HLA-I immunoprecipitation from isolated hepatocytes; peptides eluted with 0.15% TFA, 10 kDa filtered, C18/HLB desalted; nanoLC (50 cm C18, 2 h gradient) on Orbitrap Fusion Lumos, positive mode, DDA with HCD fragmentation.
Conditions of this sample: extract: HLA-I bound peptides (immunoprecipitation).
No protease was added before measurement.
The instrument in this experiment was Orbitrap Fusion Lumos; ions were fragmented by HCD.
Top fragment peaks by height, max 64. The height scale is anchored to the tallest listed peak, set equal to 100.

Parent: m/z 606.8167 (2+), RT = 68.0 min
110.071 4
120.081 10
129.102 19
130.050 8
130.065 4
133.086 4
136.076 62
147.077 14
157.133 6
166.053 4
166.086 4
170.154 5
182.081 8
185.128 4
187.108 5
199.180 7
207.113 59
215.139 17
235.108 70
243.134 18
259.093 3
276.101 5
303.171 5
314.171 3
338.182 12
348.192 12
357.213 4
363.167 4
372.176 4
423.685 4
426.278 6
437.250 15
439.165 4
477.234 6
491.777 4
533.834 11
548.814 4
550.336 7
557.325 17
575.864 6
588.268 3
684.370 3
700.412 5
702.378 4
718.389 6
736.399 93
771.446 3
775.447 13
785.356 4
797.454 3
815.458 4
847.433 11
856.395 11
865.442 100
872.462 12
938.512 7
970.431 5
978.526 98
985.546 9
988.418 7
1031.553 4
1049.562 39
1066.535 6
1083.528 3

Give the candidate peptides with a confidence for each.
* YALEEGIVRY | 99%

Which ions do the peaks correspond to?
{"y7": 865.442, "y8": 978.526, "y6": 736.399, "b2": 235.108, "immonium Y": 136.076, "a2": 207.113, "y9": 1049.562, "internal LE": 243.134, "internal LE-CO": 215.139, "y3": 437.250, "b3": 348.192, "y2": 338.182, "y7-H2O": 847.433, "y1": 182.081, "y4": 550.336, "internal AL-CO": 157.133, "b4": 477.234, "y6-H2O": 718.389, "internal LEE": 372.176, "internal AL": 185.128, "b9": 1031.553, "b5-H2O": 588.268, "internal ALE": 314.171, "internal EE": 259.093}

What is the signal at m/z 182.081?
m/z 182.081 represents y1, namely the last residue (Y), charge 1+.

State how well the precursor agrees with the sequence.
The calculated m/z equals 606.8166; accordingly, the error equals +0.2 ppm.

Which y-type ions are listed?
y1, y2, y3, y4, y6, y7, y8 and y9.